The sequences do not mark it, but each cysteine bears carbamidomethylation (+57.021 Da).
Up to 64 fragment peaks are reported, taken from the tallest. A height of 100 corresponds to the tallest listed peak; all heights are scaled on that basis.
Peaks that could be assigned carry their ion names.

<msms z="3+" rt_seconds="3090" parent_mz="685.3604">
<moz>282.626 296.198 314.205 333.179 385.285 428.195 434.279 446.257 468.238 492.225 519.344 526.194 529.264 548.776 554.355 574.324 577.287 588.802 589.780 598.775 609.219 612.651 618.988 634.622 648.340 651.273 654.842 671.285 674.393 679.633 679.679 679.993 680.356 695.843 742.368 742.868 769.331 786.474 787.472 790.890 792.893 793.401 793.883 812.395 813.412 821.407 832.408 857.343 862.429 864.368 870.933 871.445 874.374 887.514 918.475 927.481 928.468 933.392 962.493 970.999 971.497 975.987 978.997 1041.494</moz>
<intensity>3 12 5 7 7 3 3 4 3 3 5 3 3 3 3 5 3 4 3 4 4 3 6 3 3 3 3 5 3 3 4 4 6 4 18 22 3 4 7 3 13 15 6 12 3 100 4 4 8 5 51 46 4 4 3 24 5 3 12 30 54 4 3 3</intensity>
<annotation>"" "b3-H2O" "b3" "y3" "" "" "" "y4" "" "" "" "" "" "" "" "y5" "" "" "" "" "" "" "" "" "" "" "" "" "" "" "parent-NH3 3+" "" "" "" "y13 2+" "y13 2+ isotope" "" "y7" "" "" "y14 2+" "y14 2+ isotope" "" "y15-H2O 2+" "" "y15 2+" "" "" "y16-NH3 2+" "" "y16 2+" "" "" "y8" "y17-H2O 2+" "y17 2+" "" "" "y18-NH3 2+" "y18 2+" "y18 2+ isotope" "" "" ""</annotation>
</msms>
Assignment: ISLVGTGCNHQTLVQLADK
Posterior probability: 99%
Modifications: only the fixed ones
Molecular formula: C87H148N26O29S
Theoretical neutral mass: 2053.0626 Da
Matched intensity: 66%
Neutral mass: 2053.059 Da

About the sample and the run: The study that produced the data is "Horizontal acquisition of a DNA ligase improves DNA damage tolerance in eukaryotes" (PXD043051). The sample was taken from Adineta vaga. Sample conditions: material: whole animal soluble protein extract. Digestion was done with trypsin. Spectra were acquired on timsTOF Pro.